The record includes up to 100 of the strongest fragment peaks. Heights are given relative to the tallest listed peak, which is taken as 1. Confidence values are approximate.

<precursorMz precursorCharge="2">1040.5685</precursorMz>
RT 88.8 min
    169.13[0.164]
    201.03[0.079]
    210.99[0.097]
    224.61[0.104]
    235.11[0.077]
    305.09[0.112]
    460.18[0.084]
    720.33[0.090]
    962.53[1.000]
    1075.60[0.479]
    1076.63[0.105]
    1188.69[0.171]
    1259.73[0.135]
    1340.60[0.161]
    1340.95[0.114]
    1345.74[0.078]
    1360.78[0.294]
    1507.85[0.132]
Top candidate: DFGGPVFTAILPYLQSNLK
Reliability: 90%
Formula: C99H150N22O27 | Precursor error: +8.8 ppm | Explained intensity: 68% | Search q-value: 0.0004 | Protein's organism: Sordaria macrospora | Stretches of unproven order: D1-V6, P12-K19
Ion assignments:
235.11 a2
720.33 b7
962.53 y8
1075.60 y9
1188.69 y10
1259.73 y11
1360.78 y12
1507.85 y13

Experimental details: The sample material stems from Sordaria macrospora. Protein cleavage by trypsin. MS/MS on Q Exactive HF, fragmentation by HCD.